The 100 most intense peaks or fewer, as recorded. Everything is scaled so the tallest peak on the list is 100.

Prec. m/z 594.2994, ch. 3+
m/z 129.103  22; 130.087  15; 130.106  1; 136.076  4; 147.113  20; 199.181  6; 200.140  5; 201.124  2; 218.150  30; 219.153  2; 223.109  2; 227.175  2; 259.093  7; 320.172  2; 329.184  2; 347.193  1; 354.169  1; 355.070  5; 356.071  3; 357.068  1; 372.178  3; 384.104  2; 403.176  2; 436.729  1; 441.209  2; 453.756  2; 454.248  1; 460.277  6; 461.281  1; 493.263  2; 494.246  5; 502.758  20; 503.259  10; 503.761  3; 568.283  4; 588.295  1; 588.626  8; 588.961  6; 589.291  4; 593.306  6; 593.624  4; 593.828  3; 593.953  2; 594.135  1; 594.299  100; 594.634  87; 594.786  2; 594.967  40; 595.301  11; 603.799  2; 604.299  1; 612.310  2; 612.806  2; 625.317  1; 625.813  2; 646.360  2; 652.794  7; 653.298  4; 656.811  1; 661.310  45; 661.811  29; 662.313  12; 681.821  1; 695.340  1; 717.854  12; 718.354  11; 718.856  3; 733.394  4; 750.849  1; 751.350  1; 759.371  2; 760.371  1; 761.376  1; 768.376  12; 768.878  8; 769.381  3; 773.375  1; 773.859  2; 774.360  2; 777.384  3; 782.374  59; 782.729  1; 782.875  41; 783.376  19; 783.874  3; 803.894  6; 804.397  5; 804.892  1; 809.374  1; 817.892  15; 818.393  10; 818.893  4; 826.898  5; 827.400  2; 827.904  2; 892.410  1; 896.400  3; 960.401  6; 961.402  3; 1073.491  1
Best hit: YRYRHLDMADLEAK
Certainty: 0.99
Other candidates: none found
Modified residues: none
Formula: C78H121N23O23S
Matched intensity: 84%
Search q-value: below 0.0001
From protein: 2-amino-3-ketobutyrate coenzyme A ligase, mitochondrial (Gcat, O88986)
Neutral mass: 1779.876 Da
Peak assignments: 594.299 is precursor+++; 594.634 is precursor+++ isotope; 782.374 is b12++; 661.310 is b10++; 782.875 is b12++ isotope; 594.967 is precursor+++ 2nd isotope; 218.150 is y2; 661.811 is b10++ isotope; 129.103 is y1-H2O; 502.758 is b7++; 147.113 is y1; 783.376 is b12++ 2nd isotope; 130.087 is y1-NH3; 817.892 is b13++; 717.854 is b11++; 662.313 is b10++ 2nd isotope; 718.354 is b11++ isotope; 595.301 is precursor+++ 3rd isotope; 818.393 is b13++ isotope; 503.259 is b7++ isotope; 588.626 is precursor-NH3+++; 652.794 is b10-NH3++; 588.961 is precursor-NH3+++ isotope; 460.277 is y4; 200.140 is y2-H2O; 494.246 is b7-NH3++; 818.893 is b13++ 2nd isotope; 136.076 is imm Y; 568.283 is b8++; 589.291 is precursor-NH3+++ 2nd isotope; 653.298 is b10-NH3++ isotope; 718.856 is b11++ 2nd isotope; 783.874 is b12++ 3rd isotope; 777.384 is y7; 503.761 is b7++ 2nd isotope; 219.153 is y2 isotope; 773.859 is b12-NH3++; 201.124 is y2-NH3; 603.799 is b9++; 774.360 is b12-NH3++ isotope; 759.371 is b5-NH3; 320.172 is b2; 329.184 is y3-H2O; 604.299 is b9++ isotope; 892.410 is y8; 588.295 is precursor-H2O+++; 773.375 is b12-H2O++; 347.193 is y3; 760.371 is b5-NH3 isotope; 461.281 is y4 isotope; 809.374 is b13-NH3++; 761.376 is b5-NH3 2nd isotope; 130.106 is y1-H2O isotope; 436.729 is b6-NH3++

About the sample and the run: The material is from Mus musculus. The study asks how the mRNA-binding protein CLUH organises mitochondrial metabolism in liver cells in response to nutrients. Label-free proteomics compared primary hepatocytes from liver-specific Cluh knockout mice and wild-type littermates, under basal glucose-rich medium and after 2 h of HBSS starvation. Enzyme used for proteolysis: trypsin. For these measurements the instrument was Q Exactive and fragmentation was done by HCD.